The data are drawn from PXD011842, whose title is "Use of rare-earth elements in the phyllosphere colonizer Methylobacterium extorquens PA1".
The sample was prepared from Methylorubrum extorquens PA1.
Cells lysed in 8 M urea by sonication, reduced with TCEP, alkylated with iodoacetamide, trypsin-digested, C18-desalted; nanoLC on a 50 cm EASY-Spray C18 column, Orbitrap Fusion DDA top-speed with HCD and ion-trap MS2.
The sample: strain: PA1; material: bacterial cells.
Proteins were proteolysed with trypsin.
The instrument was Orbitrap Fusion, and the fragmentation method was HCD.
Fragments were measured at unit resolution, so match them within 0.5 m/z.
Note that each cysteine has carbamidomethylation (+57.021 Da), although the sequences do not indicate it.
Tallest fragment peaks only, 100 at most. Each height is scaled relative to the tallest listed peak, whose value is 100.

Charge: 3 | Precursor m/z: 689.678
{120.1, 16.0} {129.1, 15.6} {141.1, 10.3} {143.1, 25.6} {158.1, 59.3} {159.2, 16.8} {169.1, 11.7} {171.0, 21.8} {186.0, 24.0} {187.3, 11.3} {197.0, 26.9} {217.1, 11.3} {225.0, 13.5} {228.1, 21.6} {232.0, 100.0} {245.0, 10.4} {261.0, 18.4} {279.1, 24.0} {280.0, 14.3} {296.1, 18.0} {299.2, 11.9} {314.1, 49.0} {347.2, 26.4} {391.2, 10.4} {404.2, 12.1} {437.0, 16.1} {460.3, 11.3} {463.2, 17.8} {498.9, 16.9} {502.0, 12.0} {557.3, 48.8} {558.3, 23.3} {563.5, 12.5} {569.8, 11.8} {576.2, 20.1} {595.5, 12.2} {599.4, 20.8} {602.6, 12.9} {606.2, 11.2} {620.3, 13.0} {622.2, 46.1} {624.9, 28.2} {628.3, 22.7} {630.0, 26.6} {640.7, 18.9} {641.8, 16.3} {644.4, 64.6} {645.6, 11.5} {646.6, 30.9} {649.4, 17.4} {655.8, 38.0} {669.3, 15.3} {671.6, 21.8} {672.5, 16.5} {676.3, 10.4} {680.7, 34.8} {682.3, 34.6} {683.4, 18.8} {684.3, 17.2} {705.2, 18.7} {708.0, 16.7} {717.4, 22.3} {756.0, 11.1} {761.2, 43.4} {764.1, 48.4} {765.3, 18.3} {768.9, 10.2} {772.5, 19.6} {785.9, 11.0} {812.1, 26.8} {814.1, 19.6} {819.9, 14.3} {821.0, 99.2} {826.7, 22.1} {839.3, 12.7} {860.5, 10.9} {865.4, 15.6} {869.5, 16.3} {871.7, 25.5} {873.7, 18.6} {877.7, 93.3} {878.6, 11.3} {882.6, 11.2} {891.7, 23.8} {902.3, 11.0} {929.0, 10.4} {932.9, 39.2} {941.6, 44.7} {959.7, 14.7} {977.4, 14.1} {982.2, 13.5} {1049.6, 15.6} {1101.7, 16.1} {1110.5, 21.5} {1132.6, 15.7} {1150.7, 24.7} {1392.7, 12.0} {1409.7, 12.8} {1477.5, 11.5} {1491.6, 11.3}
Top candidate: NAQLNYDFTEVKSPIN[Deamidated]GR [near certain]
Modified residues: deamidation on N16
Theoretical neutral mass: 2066.0069 Da
Matched intensity: 39%
Peak assignments:
120.1	immonium F
158.1	a2
186.0	b2
232.0	y2
296.1	b3-H2O
314.1	b3
347.2	y3
460.3	y4
557.3	y5
558.3	y5 M+1
624.9	y11 2+
644.4	y6
645.6	y6 M+1
676.3	a6
682.3	y12 2+
756.0	b13 2+
764.1	y13 2+
772.5	y7
821.0	y14 2+
877.7	y15 2+
941.6	y16 2+
977.4	y17 2+
1101.7	y10